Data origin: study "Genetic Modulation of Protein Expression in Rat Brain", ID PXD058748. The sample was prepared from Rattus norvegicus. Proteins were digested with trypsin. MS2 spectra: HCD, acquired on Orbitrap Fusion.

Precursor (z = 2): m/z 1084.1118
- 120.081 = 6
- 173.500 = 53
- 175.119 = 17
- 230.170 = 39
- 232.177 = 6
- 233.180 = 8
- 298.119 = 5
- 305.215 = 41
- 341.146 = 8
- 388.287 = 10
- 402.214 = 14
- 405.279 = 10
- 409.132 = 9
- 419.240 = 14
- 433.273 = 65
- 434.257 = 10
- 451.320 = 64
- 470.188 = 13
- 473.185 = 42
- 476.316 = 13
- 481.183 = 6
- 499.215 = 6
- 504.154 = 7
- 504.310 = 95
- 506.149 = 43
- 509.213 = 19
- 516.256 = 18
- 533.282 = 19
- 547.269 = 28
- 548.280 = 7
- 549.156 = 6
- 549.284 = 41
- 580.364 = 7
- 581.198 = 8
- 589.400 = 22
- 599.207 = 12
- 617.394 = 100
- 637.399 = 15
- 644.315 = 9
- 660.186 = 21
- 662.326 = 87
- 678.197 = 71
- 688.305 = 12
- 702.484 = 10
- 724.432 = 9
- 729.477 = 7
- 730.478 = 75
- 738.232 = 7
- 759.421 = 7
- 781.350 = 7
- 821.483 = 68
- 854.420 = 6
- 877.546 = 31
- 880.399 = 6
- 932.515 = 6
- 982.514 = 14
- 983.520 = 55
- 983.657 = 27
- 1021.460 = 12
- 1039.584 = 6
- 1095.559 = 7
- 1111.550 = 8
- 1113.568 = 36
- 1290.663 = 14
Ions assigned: 451.320 = y1; 637.399 = y2; 724.432 = y3; 821.483 = y4; 1290.663 = y8; 433.273 = b1; 504.310 = b2; 617.394 = b3; 730.478 = b4; 877.546 = b5; 932.515 = y5-H2O; 405.279 = a1; 476.316 = a2; 589.400 = a3; 702.484 = a4; 341.146 = internal-PNE; 470.188 = internal-PNEE; 120.081 = immonium F; 305.215 = intact tag
Candidates, best first:
* (tmtpro)-QAILFPNEEPSWK(tmtpro) 0.90
Mods: a TMTpro tag on the N-terminus and a TMTpro tag on K13
Elemental formula: C89[13C]14H157N19[15N]4O27
Theoretical neutral mass: 2166.1970 Da
Error: +5.5 ppm
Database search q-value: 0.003
Order taken from the database: P6-E9